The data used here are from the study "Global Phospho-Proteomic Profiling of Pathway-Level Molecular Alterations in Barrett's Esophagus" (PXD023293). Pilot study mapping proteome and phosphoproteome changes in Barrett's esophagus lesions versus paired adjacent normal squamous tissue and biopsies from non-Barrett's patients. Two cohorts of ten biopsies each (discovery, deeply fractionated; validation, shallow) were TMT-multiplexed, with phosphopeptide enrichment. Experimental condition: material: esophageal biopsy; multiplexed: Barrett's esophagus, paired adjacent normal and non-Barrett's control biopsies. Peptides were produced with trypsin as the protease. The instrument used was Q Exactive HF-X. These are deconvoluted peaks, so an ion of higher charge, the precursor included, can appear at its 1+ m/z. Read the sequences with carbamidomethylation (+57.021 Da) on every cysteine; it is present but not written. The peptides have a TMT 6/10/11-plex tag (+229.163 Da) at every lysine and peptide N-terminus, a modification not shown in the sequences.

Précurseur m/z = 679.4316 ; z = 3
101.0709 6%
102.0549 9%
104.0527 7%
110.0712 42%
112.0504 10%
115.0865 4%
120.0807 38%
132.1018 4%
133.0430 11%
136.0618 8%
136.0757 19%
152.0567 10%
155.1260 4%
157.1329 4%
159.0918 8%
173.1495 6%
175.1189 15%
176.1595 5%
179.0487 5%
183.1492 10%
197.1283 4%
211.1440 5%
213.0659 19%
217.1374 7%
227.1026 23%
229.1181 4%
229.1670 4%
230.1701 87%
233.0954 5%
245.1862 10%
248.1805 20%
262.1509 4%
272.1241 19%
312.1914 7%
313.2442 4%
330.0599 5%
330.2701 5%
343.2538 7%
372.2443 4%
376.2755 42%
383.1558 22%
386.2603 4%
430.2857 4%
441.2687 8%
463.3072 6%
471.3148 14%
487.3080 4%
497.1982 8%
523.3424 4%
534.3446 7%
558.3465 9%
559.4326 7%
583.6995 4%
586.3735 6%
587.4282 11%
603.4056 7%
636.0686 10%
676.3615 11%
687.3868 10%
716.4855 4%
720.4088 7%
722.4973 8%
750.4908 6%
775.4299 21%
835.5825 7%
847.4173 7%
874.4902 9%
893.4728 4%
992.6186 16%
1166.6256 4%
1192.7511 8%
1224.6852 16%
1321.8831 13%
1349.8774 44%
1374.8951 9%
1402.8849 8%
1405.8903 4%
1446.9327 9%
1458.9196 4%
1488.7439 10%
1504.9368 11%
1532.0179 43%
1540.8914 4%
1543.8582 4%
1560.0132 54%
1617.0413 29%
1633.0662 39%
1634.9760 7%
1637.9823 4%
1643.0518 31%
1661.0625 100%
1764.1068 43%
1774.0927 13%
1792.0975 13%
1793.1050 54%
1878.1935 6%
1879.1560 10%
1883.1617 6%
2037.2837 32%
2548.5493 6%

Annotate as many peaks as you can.
102.0549 [imm. E]; 104.0527 [imm. M]; 132.1018 [y1]; 136.0757 [imm. Y]; 230.1701 [tag ion]; 245.1862 [y2]; 312.1914 [int. PIT]; 559.4326 [a1]; 587.4282 [b1]; 722.4973 [a2]; 750.4908 [b2]; 835.5825 [a3]; 992.6186 [b4]; 1321.8831 [a5]; 1349.8774 [b5]; 1446.9327 [b6]; 1532.0179 [a7]; 1560.0132 [b7]; 1633.0662 [a8]; 1643.0518 [b8-H2O]; 1661.0625 [b8]; 1764.1068 [a9]; 1774.0927 [b9-H2O]; 1792.0975 [b9]

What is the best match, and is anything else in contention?
KYLEKPITMLL (prob. 99%)

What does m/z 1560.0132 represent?
m/z 1560.0132 is identified as b7, representing the first 7 residues (KYLEKPI), charge 1+.

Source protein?
Dihydrolipoyllysine-residue acetyltransferase component of pyruvate dehydrogenase complex, mitochondrial (DLAT, P10515), residues 637 to 647.

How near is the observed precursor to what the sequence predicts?
m/z (calc) = 679.4314; error = +0.3 ppm.